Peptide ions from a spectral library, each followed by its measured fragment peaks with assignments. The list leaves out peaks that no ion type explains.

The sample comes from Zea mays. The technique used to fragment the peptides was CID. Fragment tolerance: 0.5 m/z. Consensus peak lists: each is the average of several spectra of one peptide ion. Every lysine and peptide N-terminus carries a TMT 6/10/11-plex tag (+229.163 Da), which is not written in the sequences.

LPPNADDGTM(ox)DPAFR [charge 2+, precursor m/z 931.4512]
315.4;5(a1) 343.3;15(b1)
473.3;3(y4-NH3) 490.3;100(y4)
491.4;5(y4 M+1) 760.5;30(y14^2+)
837.5;11(b6) 892.4;2(y8-H2O)
952.6;14(b7) 953.6;3(b7 M+1)
1025.4;10(y9) 1026.6;2(y9 M+1)
1308.5;33(y12-NH3) 1309.6;3(y12-NH3 M+1)
1354.7;1(b11-H2O) 1372.7;43(b11)
1373.6;8(b11 M+1) 1519.6;41(y14)
1520.7;12(y14 M+1)
Posterior probability: 99%

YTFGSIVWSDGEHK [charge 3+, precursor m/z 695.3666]
257.3;54(y2^2+) 350.4;35(y4^2+)
376.4;98(y1) 513.4;88(y2)
592.3;25(b8^2+) 797.4;64(y5-NH3)
846.6;28(y13^2+) 880.4;31(b6-H2O)
898.5;80(b6) 899.5;24(b6 M+1)
901.4;63(y6) 997.6;100(b7)
998.5;25(b7 M+1) 1087.6;33(y7)
Posterior probability: 99%